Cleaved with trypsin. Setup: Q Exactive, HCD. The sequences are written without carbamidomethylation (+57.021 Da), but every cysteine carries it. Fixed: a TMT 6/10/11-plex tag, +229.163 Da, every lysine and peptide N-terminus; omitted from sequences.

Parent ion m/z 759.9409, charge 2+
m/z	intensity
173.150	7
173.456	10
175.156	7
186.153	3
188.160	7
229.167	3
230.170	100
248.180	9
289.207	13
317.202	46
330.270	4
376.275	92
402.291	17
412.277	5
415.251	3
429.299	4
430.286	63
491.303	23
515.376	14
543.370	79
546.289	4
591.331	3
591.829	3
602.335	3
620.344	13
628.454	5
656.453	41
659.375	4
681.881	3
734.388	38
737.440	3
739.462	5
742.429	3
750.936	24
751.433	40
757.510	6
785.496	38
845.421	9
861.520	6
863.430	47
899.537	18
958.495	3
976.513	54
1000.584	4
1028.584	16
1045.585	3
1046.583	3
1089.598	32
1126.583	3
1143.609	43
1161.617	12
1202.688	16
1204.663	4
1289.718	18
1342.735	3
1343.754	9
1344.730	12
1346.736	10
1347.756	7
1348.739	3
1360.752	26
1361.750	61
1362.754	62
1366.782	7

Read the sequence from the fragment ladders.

Converting the precursor at m/z 759.9409 (2+) to neutral mass gives 1517.867 Da.

Reading the y ions from the C-terminus, with water plus a proton (19.018) as the start:
y1 376.275: +357.257 = K(+229.16)
y2 491.303: +115.028 = D
y3 620.344: +129.041 = E
y4 734.388: +114.044 = N
y5 863.430: +129.042 = E
y6 976.513: +113.083 = L/I
y7 1089.598: +113.085 = L/I
y8 1202.688: +113.090 = L/I
Last y -> MH+ (whole peptide): 316.19 = S with the terminal +229.16

The b series is read from the N-terminus and starts from a proton (1.007):
b1 317.202: +316.195 = S with the terminal +229.16
b2 430.286: +113.084 = L/I
b3 543.370: +113.084 = L/I
b4 656.453: +113.083 = L/I
b5 785.496: +129.043 = E
b6 899.537: +114.041 = N
b7 1028.584: +129.047 = E
b8 1143.609: +115.025 = D
MH+ - H2O - last b ion: 357.25 = K(+229.16)

The match is SLLLENEDK (calculated mass 1517.871 Da). The masses do not tell L from I, so that choice is not read from the ladders.

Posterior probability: 0.99
What each peak is:
intact tag: 230.170
a1: 289.207
b1: 317.202
y1: 376.275
a2: 402.291
b2-H2O: 412.277
b2: 430.286
y2: 491.303
a3: 515.376
b3: 543.370
y3-H2O: 602.335
y3: 620.344
a4: 628.454
b4: 656.453
y4: 734.388
prec-H2O^2+: 750.936
prec-NH3^2+: 751.433
b5: 785.496
y5-H2O: 845.421
y5: 863.430
b6: 899.537
y6-H2O: 958.495
y6: 976.513
a7: 1000.584
b7: 1028.584
y7: 1089.598
b8-NH3: 1126.583
b8: 1143.609
y8: 1202.688